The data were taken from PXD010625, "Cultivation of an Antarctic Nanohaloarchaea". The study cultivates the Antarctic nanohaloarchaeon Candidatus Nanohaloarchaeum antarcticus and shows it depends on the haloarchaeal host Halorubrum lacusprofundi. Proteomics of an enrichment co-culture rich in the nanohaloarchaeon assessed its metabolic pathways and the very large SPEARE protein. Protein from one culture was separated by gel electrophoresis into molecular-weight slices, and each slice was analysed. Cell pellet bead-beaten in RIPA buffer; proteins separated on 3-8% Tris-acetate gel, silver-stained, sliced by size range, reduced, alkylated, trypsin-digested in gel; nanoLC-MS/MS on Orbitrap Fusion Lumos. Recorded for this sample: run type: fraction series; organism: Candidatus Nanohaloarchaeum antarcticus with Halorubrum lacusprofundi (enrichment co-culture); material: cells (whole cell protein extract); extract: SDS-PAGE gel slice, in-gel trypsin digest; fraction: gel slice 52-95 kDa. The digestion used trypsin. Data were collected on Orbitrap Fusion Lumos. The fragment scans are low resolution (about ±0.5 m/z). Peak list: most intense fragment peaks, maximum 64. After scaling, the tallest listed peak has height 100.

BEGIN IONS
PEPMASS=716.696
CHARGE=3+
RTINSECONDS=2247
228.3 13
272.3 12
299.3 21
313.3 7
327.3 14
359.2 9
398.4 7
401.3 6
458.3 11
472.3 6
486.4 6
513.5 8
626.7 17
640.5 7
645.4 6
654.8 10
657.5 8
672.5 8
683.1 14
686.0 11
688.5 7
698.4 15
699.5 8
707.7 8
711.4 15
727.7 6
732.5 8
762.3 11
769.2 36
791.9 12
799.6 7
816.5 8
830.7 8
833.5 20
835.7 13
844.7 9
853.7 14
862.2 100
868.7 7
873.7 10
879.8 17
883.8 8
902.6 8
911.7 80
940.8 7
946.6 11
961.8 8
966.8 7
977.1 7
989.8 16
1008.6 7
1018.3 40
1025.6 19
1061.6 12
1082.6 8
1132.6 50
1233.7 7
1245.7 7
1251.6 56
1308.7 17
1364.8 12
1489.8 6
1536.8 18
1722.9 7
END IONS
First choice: LGGVVWD[Carbamidomethyl]LPEPRDEFFSK, tentative, 60%; else LGGVVWDLPE[Carbamidomethyl]PRDEFFSK, speculative, 10%
The fragments leave the site open.
Measured neutral mass: 2147.066 Da
Fragment matches, taking the likeliest candidate:
228.3 → b3
299.3 → a4
327.3 → b4
398.4 → a5
513.5 → y8++
626.7 → y10++
657.5 → y5
683.1 → y11++
769.2 → y12++
862.2 → y13++
902.6 → y14-H2O++
911.7 → y14++
989.8 → y16++
1008.6 → y8-NH3
1018.3 → y17++
1025.6 → y8
1233.7 → y10-H2O
1251.6 → y10
1364.8 → y11
1536.8 → y12
1722.9 → y13